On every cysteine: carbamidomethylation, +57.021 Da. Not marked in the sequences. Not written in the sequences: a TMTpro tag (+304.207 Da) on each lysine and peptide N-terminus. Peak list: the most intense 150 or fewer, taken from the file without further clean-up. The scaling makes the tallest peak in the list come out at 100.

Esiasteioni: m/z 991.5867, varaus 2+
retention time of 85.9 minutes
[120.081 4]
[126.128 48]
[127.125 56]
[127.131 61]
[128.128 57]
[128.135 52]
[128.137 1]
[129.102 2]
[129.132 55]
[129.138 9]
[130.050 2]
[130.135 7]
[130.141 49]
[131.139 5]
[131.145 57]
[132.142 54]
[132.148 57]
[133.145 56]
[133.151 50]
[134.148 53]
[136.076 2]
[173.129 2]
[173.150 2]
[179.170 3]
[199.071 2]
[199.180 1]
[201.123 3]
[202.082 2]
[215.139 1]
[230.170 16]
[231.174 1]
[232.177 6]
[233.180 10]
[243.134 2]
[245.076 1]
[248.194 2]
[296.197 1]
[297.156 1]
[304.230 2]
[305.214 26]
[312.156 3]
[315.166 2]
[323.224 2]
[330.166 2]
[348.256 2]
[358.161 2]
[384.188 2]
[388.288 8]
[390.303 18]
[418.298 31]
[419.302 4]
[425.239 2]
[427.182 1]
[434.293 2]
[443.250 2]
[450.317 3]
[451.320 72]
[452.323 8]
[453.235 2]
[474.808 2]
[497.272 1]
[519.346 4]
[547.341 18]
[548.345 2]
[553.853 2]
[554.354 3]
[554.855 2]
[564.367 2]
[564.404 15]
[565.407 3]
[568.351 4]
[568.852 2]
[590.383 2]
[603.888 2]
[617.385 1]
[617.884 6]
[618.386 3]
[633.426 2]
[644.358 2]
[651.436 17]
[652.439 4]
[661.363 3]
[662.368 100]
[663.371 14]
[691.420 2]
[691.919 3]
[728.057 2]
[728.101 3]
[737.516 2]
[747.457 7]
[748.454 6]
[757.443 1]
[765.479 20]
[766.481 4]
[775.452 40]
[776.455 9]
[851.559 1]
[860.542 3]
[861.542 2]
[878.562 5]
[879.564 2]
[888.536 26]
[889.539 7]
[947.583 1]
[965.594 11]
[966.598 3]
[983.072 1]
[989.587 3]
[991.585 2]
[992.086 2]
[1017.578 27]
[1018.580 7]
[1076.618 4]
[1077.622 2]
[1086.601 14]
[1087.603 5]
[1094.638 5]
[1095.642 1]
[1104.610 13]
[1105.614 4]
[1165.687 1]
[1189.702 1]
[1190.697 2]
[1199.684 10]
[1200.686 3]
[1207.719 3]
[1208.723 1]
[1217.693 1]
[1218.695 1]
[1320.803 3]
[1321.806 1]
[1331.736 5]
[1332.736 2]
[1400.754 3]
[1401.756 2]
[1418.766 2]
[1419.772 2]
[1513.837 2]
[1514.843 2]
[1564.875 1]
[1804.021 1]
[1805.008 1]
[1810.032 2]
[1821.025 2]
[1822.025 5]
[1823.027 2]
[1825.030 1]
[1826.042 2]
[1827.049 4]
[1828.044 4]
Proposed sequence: LEDILESINSIK, 0.99
Formula: C76[13C]14H154N16[15N]4O28 | Share of listed intensity explained: 90% | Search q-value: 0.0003 | Protein match: Transmembrane emp24 domain-containing protein 5 (Tmed5, Q6AXN3) | Location: 153-164 | Neutral mass: 1981.159 Da | Residues whose order the peaks leave open: none
Peaks accounted for:
126.128: reporter
127.125: reporter
127.131: reporter
128.128: reporter
128.135: reporter
128.137: reporter
129.132: reporter
129.138: reporter
130.135: reporter
130.141: reporter
131.139: reporter
131.145: reporter
132.142: reporter
132.148: reporter
133.145: reporter
133.151: reporter
134.148: reporter
173.129: int SI-CO
201.123: int SI
202.082: int NS
215.139: int LE-CO
243.134: int LE
245.076: int ED
297.156: int SIN-H2O
305.214: whole tag
312.156: int LES-H2O
315.166: int SIN
330.166: int LES
358.161: int EDI
390.303: a1
418.298: b1
419.302: b1 M+1
434.293: y1-NH3
443.250: int ILES
451.320: y1
452.323: y1 M+1
519.346: a2
547.341: b2
548.345: b2 M+1
564.404: y2
565.407: y2 M+1
633.426: y3-H2O
644.358: b3-H2O
651.436: y3
652.439: y3 M+1
662.368: b3
663.371: b3 M+1
747.457: a4
748.454: a4 M+1
757.443: b4-H2O
765.479: y4
766.481: y4 M+1
775.452: b4
776.455: b4 M+1
860.542: a5
861.542: a5 M+1
878.562: y5
879.564: y5 M+1
888.536: b5
889.539: b5 M+1
947.583: y6-H2O
965.594: y6
966.598: y6 M+1
983.072: parent-NH3^2+
989.587: a6
991.585: parent^2+
992.086: parent^2+ M+1
1017.578: b6
1018.580: b6 M+1
1076.618: y7-H2O
1077.622: y7-H2O M+1
1086.601: b7-H2O
1087.603: b7-H2O M+1
1094.638: y7
1095.642: y7 M+1
1104.610: b7
1105.614: b7 M+1
1189.702: y8-H2O
1190.697: y8-NH3
1199.684: b8-H2O
1200.686: b8-H2O M+1
1207.719: y8
1208.723: y8 M+1
1217.693: b8
1218.695: b8 M+1
1320.803: y9
1321.806: y9 M+1
1331.736: b9
1332.736: b9 M+1
1400.754: b10-H2O
1401.756: b10-H2O M+1
1418.766: b10
1419.772: b10 M+1
1513.837: b11-H2O
1514.843: b11-H2O M+1
1564.875: y11

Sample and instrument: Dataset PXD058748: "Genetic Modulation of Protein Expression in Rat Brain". The sample derives from Rattus norvegicus. Conditions of this sample: material: whole brain. The proteins had been digested by trypsin. Acquisition details: instrument Orbitrap Fusion, fragmentation HCD.